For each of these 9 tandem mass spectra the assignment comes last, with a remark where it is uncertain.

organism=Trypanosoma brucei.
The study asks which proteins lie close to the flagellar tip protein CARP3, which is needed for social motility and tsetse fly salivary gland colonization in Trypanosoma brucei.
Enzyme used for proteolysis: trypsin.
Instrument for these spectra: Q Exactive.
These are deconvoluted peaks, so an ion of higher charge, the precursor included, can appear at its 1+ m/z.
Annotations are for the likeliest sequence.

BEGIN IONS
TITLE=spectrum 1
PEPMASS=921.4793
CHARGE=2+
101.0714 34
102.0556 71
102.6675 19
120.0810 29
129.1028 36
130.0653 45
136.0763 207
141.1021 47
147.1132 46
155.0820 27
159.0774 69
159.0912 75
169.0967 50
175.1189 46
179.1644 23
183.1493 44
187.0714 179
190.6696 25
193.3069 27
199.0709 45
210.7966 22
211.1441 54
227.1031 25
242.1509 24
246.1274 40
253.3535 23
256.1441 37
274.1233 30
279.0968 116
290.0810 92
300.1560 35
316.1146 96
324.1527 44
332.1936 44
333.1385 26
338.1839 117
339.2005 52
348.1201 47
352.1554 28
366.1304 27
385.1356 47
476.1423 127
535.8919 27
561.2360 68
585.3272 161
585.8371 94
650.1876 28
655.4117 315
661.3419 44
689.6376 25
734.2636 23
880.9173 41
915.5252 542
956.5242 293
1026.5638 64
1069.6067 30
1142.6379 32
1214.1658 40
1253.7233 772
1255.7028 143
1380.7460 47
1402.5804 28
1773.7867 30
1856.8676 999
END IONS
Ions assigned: {"147.1132": "y1 +K", "332.1936": "y3 +NA", "655.4117": "y6 +PLL", "915.5252": "y8 +PY", "1253.7233": "y11 +PLQ", "187.0714": "b2 +GE", "316.1146": "b3 +E", "476.1423": "b4 +C(cam)", "129.1028": "y1-H2O", "1026.5638": "y9-NH3", "159.0774": "a2", "183.1493": "internal IP-CO", "211.1441": "internal IP", "242.1509": "internal LQ", "246.1274": "internal C(cam)I-CO", "274.1233": "internal C(cam)I", "290.0810": "internal EC(cam)", "339.2005": "internal PLQ", "101.0714": "imm(Q)", "102.0556": "imm(E)", "136.0763": "imm(Y)"}
Best candidate: GEEC(cam)IPLQPYPLLNAK
Match confidence: 0.99
Calculated monoisotopic mass: 1840.9393 Da
Mass error: +2.6 ppm
Matched intensity: 48%

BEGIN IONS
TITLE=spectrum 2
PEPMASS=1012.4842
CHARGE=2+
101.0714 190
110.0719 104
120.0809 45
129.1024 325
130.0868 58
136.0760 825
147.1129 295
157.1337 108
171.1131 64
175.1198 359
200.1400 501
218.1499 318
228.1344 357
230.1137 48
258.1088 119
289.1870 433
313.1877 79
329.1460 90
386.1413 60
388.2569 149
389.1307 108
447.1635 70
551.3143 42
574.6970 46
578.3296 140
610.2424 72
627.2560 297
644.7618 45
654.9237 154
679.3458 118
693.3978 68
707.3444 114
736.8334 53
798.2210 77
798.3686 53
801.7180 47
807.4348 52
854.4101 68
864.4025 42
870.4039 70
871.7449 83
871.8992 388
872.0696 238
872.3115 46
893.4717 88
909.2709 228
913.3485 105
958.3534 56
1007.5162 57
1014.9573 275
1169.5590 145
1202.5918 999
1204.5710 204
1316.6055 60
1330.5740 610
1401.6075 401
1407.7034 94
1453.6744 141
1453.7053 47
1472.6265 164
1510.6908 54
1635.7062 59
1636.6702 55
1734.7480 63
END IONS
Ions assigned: {"147.1129": "y1 +K", "218.1499": "y2 +A", "289.1870": "y3 +A", "388.2569": "y4 +V", "551.3143": "y5 +Y", "693.3978": "y7 +AA", "1169.5590": "y11", "1316.6055": "y12 +F", "1453.6744": "y13 +H", "1510.6908": "y14 +G", "313.1877": "b3 +AIQ", "707.3444": "b7", "854.4101": "b8 +F", "1330.5740": "b12", "1401.6075": "b13 +A", "1472.6265": "b14 +A", "736.8334": "b14 2+", "1635.7062": "b15 +Y", "1734.7480": "b16 +V", "129.1024": "y1-H2O", "130.0868": "y1-NH3", "200.1400": "y2-H2O", "157.1337": "a2", "171.1131": "internal VA", "230.1137": "internal QE-CO", "258.1088": "internal QE", "329.1460": "internal QEA", "101.0714": "imm(Q)", "110.0719": "imm(H)", "120.0809": "imm(F)", "136.0760": "imm(Y)"}
Best candidate: AIQEAGHFTMEDAAYVAAK with an M+1 precursor
Match confidence: 0.99
Calculated monoisotopic mass: 2021.9517 Da
Matched intensity: 53%

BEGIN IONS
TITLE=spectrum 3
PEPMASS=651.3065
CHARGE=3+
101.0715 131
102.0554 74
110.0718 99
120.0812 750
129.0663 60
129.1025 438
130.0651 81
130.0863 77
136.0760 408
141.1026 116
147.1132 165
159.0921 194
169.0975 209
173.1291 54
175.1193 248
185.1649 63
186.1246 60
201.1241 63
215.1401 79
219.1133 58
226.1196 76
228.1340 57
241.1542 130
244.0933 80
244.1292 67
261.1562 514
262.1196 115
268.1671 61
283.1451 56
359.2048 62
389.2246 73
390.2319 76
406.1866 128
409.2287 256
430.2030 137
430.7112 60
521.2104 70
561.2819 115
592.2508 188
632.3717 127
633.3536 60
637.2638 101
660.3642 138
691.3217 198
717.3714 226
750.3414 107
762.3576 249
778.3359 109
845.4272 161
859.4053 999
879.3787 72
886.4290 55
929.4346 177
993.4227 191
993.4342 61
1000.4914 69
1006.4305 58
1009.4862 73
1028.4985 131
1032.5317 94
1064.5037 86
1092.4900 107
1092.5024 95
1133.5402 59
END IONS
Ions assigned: {"175.1193": "y1 +R", "359.2048": "y3 +PS", "561.2819": "y5 +MA", "717.3714": "y7 +GV", "845.4272": "y8 +Q", "778.3359": "b8", "1006.4305": "b10 +PM", "750.3414": "a8", "101.0715": "imm(Q)", "102.0554": "imm(E)", "120.0812": "imm(F)"}
Best candidate: GGSDKEGFPMVQGVMAPSR with an M+2 precursor
Match confidence: 0.50
Runners-up: GGSDKEGFPMVQ(deam)GVMAPSR with an M+1 precursor (0.25)

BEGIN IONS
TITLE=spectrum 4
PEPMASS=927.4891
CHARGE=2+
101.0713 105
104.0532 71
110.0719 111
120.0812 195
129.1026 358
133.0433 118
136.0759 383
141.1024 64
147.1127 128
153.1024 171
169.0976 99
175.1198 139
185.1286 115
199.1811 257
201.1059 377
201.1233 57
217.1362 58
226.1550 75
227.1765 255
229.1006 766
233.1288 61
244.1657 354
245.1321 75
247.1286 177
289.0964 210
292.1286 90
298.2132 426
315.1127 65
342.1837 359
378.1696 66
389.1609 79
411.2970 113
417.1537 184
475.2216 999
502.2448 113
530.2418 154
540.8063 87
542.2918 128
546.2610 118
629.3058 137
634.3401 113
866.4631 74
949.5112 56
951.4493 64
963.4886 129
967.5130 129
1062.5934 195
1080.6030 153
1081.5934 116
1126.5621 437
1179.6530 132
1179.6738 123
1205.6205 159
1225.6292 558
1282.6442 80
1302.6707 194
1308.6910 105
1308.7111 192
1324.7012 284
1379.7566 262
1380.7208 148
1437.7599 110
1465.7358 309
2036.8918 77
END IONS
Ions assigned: {"247.1286": "y2 +LD", "378.1696": "y3 +M", "475.2216": "y4 +P", "546.2610": "y5 +A", "542.2918": "b5", "866.4631": "b8 +PNL", "967.5130": "b9 +T", "1080.6030": "b10 +L", "540.8063": "b10 2+", "1179.6738": "b11 +V", "1308.7111": "b12 +E", "1379.7566": "b13 +A", "949.5112": "b9-H2O", "1062.5934": "b10-H2O", "342.1837": "internal PML", "104.0532": "imm(M)"}
Best candidate: KLANDPNLTLVEAPMLD
Match confidence: 0.99
Calculated monoisotopic mass: 1852.9605 Da
Mass error: +1.7 ppm
Matched intensity: 26%

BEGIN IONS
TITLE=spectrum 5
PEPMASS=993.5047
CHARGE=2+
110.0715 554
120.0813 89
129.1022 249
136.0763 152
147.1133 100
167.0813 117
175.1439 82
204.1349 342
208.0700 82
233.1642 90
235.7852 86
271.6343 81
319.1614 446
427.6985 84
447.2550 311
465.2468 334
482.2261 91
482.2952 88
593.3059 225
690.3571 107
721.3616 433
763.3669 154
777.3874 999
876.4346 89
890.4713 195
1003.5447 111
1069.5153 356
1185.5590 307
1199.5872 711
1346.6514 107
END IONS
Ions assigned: {"147.1133": "y1 +K", "204.1349": "y2 +G", "319.1614": "y3 +N(deam)", "482.2261": "y4 +Y", "1069.5153": "y9", "465.2468": "b4", "593.3059": "b5 +Q", "721.3616": "b6 +Q", "129.1022": "y1-H2O", "110.0715": "imm(H)", "120.0813": "imm(F)", "136.0763": "imm(Y)"}
Best candidate: DIVHQQPVPLETFYN(deam)GK
Match confidence: 0.99
Calculated monoisotopic mass: 1984.9894 Da
Mass error: +2.7 ppm
Matched intensity: 47%

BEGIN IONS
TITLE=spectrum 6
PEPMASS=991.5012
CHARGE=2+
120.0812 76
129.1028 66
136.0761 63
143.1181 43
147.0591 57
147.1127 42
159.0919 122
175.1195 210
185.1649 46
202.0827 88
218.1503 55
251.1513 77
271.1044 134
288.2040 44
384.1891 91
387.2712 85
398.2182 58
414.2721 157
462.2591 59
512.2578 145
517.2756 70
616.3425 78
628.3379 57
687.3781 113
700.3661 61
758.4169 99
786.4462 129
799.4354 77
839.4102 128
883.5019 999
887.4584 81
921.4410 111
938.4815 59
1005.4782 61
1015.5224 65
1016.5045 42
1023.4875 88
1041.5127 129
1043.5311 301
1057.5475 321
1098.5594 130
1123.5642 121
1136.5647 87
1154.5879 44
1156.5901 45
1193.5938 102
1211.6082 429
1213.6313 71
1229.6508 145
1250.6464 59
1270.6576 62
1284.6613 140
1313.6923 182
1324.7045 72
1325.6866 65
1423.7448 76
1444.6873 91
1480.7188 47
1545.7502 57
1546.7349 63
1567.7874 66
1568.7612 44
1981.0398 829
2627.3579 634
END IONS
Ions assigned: {"147.1127": "y1 +K", "462.2591": "y4 +LSD", "839.4102": "y7 +DYV", "938.4815": "y8 +V", "1123.5642": "y10 +GQ", "1480.7188": "y13 +EDL", "202.0827": "b2 +NS", "129.1028": "y1-H2O", "271.1044": "b3-H2O", "384.1891": "b4-H2O", "136.0761": "imm(Y)"}
Best candidate: NSSIVEDLGQVDYVLSDK with an M+1 precursor
Match confidence: 0.90
Calculated monoisotopic mass: 1979.9688 Da
Matched intensity: 11%

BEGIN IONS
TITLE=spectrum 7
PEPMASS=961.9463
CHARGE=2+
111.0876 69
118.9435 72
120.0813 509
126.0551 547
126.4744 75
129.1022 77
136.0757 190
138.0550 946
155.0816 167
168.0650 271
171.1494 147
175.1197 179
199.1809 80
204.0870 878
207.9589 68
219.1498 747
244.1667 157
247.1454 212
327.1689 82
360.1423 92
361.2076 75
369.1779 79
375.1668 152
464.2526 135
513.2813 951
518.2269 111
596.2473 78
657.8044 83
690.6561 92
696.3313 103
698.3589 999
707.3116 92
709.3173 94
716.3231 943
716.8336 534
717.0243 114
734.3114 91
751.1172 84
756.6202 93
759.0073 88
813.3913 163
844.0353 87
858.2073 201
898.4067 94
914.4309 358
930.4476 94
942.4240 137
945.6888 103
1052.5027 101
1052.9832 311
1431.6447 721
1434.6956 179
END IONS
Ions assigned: {"175.1197": "y1 +R", "513.2813": "y5", "698.3589": "y8 +GGA", "813.3913": "y9 +N(deam)", "914.4309": "y10 +T", "1431.6447": "y15", "716.3231": "y15 2+", "247.1454": "b2 +FV", "707.3116": "y15-H2O 2+", "219.1498": "a2", "155.0816": "internal PG", "518.2269": "internal PGTFD", "120.0813": "imm(F)"}
Best candidate: FVSGTPGTFDTN(deam)GGAPPSGR
Match confidence: 0.90
Calculated monoisotopic mass: 1921.8806 Da
Mass error: -1.3 ppm
Matched intensity: 47%

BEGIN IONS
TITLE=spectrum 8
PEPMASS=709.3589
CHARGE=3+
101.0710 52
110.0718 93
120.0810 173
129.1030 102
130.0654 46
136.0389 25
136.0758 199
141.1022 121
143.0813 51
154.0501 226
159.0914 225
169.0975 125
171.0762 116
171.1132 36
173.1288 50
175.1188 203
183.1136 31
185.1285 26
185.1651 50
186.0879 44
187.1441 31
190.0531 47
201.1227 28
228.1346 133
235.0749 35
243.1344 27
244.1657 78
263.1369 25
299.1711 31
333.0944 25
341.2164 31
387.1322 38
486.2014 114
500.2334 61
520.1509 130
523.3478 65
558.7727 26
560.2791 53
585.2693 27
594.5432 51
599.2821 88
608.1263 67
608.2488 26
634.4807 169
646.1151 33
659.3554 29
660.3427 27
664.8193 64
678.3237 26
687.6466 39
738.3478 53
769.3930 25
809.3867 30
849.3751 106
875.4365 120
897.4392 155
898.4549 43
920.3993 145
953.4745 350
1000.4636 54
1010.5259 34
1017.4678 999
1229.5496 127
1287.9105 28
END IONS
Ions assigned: -
Best candidate: no confident match

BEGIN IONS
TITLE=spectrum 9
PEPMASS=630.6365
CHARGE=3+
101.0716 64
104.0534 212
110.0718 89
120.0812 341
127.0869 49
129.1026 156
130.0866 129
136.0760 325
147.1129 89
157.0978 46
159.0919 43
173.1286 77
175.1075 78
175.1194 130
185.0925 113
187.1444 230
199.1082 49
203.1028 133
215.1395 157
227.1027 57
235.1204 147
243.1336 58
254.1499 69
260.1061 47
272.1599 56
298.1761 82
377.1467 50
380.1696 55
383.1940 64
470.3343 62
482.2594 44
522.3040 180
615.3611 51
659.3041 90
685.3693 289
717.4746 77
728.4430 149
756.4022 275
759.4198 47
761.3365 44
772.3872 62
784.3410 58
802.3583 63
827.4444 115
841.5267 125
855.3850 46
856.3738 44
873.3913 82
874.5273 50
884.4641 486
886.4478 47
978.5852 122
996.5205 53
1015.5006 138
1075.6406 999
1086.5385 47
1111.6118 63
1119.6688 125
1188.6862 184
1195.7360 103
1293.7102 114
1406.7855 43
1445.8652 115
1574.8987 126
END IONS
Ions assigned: {"175.1194": "y1 +R", "522.3040": "y4 +YAL", "685.3693": "y5 +Y", "756.4022": "y6 +A", "827.4444": "y7 +A", "884.4641": "y8 +G", "1015.5006": "y9 +M", "1086.5385": "y10 +A", "215.1395": "b2 +TL", "802.3583": "b8", "873.3913": "b9 +A", "784.3410": "b8-H2O", "855.3850": "b9-H2O", "856.3738": "b9-NH3", "187.1444": "a2", "260.1061": "internal AMG", "104.0534": "imm(M)", "136.0760": "imm(Y)"}
Best candidate: TLNSDEAAAMGAAYYALR with an M+2 precursor
Match confidence: 0.99
Calculated monoisotopic mass: 1886.8833 Da
Matched intensity: 37%